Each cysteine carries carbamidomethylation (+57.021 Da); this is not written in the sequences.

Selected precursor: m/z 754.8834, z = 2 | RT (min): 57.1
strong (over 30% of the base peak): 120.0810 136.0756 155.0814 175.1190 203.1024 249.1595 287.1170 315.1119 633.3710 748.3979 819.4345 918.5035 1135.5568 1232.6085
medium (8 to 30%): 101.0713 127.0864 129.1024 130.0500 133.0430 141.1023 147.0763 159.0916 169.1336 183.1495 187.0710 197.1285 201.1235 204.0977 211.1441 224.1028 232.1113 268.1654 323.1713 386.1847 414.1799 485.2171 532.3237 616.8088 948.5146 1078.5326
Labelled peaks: 175.1190 [y1 +R], 532.3237 [y4 +PLF], 633.3710 [y5 +T], 748.3979 [y6 +D], 819.4345 [y7 +A], 918.5035 [y8 +V], 1078.5326 [y9 +C], 1135.5568 [y10 +G], 1232.6085 [y11 +P], 616.8088 [y11^2+], 249.1595 [a2], 127.0864 [internal PG-CO], 155.0814 [internal PG], 183.1495 [internal PL-CO], 187.0710 [internal AD], 211.1441 [internal PL], 315.1119 [internal PGC], 414.1799 [internal PGCV], 485.2171 [internal PGCVA], 120.0810 [immonium F], 133.0430 [immonium C(cam)], 136.0756 [immonium Y]
Best match: LYPGCVADTPLFR (prob. 99%)
Elemental formula: C69H105N17O19S
Theoretical neutral mass: 1507.7493 Da
Error: +1.9 ppm
Intensity explained: 72%
Neutral mass: 1507.752 Da

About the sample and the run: The biological material was derived from Synechococcus elongatus PCC 7942 = FACHB-805. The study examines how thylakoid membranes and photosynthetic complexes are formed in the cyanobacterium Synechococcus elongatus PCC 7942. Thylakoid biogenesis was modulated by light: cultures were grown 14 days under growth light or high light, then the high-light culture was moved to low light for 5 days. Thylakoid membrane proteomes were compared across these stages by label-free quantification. Sample details: strain: PCC 7942; material: isolated thylakoid membranes; genotype: wild type; medium: BG11; treatment: growth light (40 µmol photons m-2 s-1); time: 14 days. Proteolytic enzyme: trypsin. The measurements were made on Q Exactive.